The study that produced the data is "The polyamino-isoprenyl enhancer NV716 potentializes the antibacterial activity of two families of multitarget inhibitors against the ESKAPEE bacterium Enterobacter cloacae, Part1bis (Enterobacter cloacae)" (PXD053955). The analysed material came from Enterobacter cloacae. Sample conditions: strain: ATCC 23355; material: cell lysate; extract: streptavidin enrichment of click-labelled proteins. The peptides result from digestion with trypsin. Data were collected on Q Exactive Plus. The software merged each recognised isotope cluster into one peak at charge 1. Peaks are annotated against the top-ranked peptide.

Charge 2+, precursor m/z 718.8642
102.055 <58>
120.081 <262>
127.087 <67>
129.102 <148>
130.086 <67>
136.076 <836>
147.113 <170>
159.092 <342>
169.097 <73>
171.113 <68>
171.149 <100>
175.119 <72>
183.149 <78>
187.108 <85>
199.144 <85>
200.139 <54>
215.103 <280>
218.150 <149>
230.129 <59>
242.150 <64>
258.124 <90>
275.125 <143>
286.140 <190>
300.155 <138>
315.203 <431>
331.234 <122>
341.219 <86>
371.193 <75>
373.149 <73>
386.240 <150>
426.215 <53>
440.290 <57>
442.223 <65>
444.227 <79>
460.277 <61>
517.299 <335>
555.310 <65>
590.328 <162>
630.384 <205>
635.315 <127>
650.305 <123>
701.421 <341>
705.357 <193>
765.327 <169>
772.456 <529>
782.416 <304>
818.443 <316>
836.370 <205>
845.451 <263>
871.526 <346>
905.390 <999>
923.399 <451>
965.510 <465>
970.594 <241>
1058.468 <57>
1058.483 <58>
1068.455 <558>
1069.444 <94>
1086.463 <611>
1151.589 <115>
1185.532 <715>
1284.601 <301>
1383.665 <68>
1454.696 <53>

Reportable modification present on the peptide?
No modification to report.

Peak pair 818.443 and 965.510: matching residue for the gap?
Gap: 147.067 | Match: phenylalanine (F) | Residue mass: 147.068

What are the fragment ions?
- 147.11: y1 +K
- 218.15: y2 +A
- 315.20: y3 +P
- 386.24: y4 +A
- 590.33: y6 +GF
- 705.36: y7 +D
- 818.44: y8 +L
- 965.51: y9 +F
- 1151.59: y10 +W
- 215.10: b2 +VD
- 286.14: b3 +A
- 129.10: y1-H2O
- 130.09: y1-NH3
- 200.14: y2-H2O
- 187.11: a2
- 373.15: internal-DAW
- 120.08: immonium F
- 159.09: immonium W

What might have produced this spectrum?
{"VDAWFLDGFAPAK": "almost certain"}

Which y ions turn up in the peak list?
y1, y2, y3, y4, y6, y7, y8, y9 and y10.